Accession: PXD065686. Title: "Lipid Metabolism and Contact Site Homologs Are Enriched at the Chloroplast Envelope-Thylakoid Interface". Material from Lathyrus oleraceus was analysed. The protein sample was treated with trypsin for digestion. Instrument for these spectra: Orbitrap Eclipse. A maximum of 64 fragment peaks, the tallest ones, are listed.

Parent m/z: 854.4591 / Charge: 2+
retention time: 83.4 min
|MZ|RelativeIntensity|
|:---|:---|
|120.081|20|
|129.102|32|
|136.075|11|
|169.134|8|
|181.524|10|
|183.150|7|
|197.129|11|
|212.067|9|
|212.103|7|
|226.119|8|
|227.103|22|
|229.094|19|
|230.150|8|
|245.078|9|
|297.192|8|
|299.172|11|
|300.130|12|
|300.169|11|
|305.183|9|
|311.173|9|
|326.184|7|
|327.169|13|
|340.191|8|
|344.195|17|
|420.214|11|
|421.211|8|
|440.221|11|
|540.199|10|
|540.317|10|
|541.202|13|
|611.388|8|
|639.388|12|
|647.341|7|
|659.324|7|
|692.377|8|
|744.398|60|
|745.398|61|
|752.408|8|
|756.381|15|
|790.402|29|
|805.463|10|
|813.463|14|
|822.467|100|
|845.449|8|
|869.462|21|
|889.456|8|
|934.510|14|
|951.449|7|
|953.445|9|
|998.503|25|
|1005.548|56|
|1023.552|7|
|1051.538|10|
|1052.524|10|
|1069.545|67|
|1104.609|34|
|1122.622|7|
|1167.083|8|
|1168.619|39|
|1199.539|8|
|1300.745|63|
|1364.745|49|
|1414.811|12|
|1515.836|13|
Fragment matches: 756.38 -> y(6), 869.46 -> y(7) +I, 998.50 -> y(8) +E, 1069.55 -> y(9) +A, 1168.62 -> y(10) +V, 1364.75 -> y(12) +PV, 790.40 -> y(14)^2+ +TN, 230.15 -> b(2) +KT, 344.20 -> b(3) +N, 540.32 -> b(5) +PV, 639.39 -> b(6) +V, 692.38 -> y(6)-CH4SO, 805.46 -> y(7)-CH4SO, 934.51 -> y(8)-CH4SO, 1005.55 -> y(9)-CH4SO, 1051.54 -> y(9)-H2O, 1052.52 -> y(9)-NH3, 1104.61 -> y(10)-CH4SO, 1300.75 -> y(12)-CH4SO, 1515.84 -> y(14)-CH4SO, 326.18 -> b(3)-H2O, 327.17 -> b(3)-NH3, 822.47 -> prec-CH4SO^2+, 845.45 -> prec-H2O^2+, 311.17 -> internal-NPV, 120.08 -> F immonium
Match: KTNPVVAEIFSLM(+15.99)SR (confidence 99%)
Modified residues: oxidation on M13
Formula: C75H126N20O23S
Precursor error: +0.6 ppm
Bonds covered: 8 of 14
Protein: magnesium-protoporphyrin IX monomethyl ester (oxidative) cyclase (KIW84_032779, A0A9D4XUV2)